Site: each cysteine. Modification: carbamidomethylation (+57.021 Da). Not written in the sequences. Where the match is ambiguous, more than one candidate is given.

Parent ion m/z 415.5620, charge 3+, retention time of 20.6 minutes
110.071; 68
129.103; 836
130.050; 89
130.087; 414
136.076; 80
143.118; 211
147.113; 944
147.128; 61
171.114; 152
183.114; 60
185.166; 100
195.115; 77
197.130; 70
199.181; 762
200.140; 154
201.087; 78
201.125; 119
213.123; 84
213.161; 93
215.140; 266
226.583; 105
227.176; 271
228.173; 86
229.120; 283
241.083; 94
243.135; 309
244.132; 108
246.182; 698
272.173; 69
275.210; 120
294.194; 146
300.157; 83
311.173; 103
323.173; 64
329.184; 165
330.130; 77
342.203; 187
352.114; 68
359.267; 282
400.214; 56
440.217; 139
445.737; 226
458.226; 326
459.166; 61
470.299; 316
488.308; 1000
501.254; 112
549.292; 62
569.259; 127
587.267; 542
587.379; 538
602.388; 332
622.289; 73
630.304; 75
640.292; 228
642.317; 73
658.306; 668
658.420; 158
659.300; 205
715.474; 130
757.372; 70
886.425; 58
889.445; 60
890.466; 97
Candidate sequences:
1) KAEEEAVEIVK (0.99)
Mods: none
Molecular formula: C54H93N13O20
Error: -1.5 ppm
Intensity explained: 73%
Bonds covered: 9 of 10
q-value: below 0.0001
Peak annotations: 129.10 is y1-H2O | 130.09 is y1-NH3 | 143.12 is int AV-CO | 147.11 is y1 | 171.11 is int AV | 183.11 is b2-NH3 | 185.17 is int IV-CO | 200.14 is b2 | 201.09 is int AE | 201.13 is int VE-CO | 213.16 is int IV | 215.14 is int EI-CO | 228.17 is y2-H2O | 229.12 is int VE | 243.14 is int EI | 246.18 is y2 | 294.19 is y5^2+ | 300.16 is int EAV | 311.17 is b3-H2O | 329.18 is b3 | 330.13 is int AEE | 342.20 is int VEI | 359.27 is y3 | 440.22 is b4-H2O | 458.23 is b4 | 470.30 is y4-H2O | 488.31 is y4 | 569.26 is b5-H2O | 587.27 is b5 | 587.38 is y5 | 640.29 is b6-H2O | 658.31 is b6 | 658.42 is y6 | 757.37 is b7 | 886.43 is b8

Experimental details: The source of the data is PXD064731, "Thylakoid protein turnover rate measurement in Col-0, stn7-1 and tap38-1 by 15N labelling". The analysed material came from Arabidopsis thaliana. The sample: strain: Col-0; genotype: wild type; treatment: 15N metabolic labelling. The digesting enzyme was trypsin. How were the spectra acquired? On Orbitrap Exploris 240, using HCD.